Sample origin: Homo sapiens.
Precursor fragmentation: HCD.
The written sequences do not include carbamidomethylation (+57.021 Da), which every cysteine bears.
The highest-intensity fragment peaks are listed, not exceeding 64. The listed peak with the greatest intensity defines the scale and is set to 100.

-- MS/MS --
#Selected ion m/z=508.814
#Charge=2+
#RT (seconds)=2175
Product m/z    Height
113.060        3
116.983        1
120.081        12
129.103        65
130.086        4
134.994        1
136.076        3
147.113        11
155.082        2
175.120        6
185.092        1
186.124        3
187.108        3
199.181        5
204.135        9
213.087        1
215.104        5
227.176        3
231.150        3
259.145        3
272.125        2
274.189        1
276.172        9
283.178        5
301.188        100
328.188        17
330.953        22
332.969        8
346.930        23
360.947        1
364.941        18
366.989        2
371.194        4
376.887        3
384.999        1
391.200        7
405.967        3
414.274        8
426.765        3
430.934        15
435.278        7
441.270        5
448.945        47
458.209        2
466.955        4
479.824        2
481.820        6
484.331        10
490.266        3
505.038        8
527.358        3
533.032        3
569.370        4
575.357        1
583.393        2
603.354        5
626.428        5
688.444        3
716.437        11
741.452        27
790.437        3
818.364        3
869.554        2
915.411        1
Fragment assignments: 147.11 = y1 | 204.14 = y2 | 301.19 = y3 | 414.27 = y4 | 527.36 = y5 | 626.43 = y6 | 741.45 = y7 | 869.55 = y8 | 435.28 = y8(2+) | 276.17 = b2 | 391.20 = b3 | 490.27 = b4 | 603.35 = b5 | 716.44 = b6 | 129.10 = y1-H2O | 130.09 = y1-NH3 | 186.12 = y2-H2O | 187.11 = y2-NH3 | 283.18 = y3-H2O | 426.77 = y8-NH3(2+) | 259.15 = b2-NH3 | 575.36 = a5 | 688.44 = a6 | 155.08 = PG internal | 199.18 = LI-CO internal | 215.10 = DV internal | 227.18 = LI internal | 328.19 = DVL internal | 441.27 = DVLI internal | 120.08 = Imm-F
First choice: FKDVLIPGK - 99%
Bond coverage: 8 of 8 | Protein match: Endoplasmic reticulum resident protein 44 (ERP44, Q9BS26) | Species: Homo sapiens | Stretches of unproven order: none